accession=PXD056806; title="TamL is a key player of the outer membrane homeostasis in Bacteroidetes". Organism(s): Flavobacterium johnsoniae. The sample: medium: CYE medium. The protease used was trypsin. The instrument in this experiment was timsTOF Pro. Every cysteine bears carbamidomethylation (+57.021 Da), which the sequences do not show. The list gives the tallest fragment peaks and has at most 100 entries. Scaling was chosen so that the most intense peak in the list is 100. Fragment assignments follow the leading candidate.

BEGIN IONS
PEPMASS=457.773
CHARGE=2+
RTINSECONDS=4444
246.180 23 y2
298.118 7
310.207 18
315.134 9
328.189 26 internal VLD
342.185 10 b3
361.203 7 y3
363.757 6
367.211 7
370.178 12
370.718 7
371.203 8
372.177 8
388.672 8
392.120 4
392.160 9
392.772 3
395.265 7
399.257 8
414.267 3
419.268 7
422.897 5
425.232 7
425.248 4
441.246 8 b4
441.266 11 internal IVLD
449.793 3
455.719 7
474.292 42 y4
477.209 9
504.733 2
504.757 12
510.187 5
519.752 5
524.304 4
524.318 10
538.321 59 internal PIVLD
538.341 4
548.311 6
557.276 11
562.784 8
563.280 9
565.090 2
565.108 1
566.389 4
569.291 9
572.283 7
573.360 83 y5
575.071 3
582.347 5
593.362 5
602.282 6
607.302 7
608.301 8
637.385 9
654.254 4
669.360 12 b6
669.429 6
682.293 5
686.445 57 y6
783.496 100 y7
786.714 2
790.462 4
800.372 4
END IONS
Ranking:
- MPIVLDVK [99%]
Modified residues: none
Share of listed intensity explained: 57%
Bonds covered: 6 of 7
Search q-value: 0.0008
Termini: one end was not made by the enzyme